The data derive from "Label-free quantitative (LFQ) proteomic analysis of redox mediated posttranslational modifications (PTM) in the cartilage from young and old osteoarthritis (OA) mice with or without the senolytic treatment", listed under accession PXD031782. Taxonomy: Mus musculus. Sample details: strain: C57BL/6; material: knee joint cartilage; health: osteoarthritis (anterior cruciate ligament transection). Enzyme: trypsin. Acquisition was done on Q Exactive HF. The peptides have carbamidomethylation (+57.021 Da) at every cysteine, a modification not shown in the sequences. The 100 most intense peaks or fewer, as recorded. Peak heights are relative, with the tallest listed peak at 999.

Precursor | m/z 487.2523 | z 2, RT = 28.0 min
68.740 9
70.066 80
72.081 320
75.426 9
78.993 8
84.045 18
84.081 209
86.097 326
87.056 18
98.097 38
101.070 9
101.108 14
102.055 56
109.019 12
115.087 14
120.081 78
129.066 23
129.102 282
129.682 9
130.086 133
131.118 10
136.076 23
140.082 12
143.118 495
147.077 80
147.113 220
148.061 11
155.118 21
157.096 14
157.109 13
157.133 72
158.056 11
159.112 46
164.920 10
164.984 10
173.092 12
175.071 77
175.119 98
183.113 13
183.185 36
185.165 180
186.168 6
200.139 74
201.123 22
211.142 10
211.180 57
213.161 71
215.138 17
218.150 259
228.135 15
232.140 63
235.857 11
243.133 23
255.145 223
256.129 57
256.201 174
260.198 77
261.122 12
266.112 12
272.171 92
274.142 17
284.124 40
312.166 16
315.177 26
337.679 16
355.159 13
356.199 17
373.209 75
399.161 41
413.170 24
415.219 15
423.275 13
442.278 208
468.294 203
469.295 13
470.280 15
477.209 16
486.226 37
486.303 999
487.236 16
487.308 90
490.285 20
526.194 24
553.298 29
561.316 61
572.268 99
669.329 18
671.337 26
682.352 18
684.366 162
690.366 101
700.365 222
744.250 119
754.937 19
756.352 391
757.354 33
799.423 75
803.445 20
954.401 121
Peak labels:
147.113: y1
218.150: y2
355.159: y3
553.298: y5
700.365: y6
799.423: y7
175.071: b2
274.142: b3
756.352: b7
129.102: y1-H2O
130.086: y1-NH3
200.139: y2-H2O
201.123: y2-NH3
682.352: y6-H2O
256.129: b3-H2O
147.077: a2
72.081: imm V
84.081: imm K-NH3
101.108: imm K
120.081: imm F
757.354: b7 M+1
Best hit: SSVFVVDAK, carrying a sodium ion in place of a proton (+21.982 Da) at an undetermined site
Posterior probability: 90%
Other contenders: none
Precursor neutral mass: 972.490 Da